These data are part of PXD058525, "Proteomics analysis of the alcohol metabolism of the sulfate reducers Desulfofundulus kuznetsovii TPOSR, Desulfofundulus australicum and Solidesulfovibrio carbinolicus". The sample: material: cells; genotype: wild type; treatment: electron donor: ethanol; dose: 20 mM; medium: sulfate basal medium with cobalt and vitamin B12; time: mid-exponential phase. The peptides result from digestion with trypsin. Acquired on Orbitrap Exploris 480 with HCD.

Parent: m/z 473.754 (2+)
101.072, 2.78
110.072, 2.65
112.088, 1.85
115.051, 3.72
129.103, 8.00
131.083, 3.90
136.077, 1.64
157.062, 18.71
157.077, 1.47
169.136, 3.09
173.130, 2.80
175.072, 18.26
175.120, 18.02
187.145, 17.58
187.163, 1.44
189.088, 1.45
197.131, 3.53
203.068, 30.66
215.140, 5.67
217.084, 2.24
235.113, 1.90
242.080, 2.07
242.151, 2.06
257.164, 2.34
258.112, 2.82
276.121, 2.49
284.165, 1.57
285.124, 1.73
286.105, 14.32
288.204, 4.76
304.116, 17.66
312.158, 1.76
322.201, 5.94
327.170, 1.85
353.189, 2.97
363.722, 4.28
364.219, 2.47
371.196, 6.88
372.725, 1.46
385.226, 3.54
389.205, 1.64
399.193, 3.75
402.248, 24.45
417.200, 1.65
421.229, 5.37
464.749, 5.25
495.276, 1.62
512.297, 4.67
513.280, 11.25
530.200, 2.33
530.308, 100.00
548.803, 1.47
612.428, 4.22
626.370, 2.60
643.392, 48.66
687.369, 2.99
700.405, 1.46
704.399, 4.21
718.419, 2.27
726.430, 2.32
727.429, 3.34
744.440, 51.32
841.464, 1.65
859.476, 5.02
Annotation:
  101.072 imm. Q
  112.088 imm. R-17
  175.072 a2
  175.120 y1
  187.145 TL-28 internal
  189.088 DT-28 internal
  197.131 TL-18 internal
  203.068 b2
  215.140 TL internal
  217.084 DT internal
  242.151 LQ internal
  276.121 a3
  286.105 b3-18
  288.204 y2
  304.116 b3
  322.201 y5^2
  363.722 y6-18^2
  372.725 y6^2
  385.226 y3-17
  389.205 a4
  399.193 b4-18
  402.248 y3
  417.200 b4
  421.229 y7-18^2
  464.749 prec-18^2
  512.297 y4-18
  513.280 y4-17
  530.308 y4
  626.370 y5-17
  643.392 y5
  726.430 y6-18
  744.440 y6
  841.464 y7-18
  859.476 y7
Sequence: SDTLQNLR
Certainty: 0.99
Modifications: none
Share of listed intensity explained: 81%
Bond coverage: 7 of 7
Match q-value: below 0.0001
Source protein: Efflux RND transporter periplasmic adaptor subunit (C3Y92_13435, A0A4P6HPX9)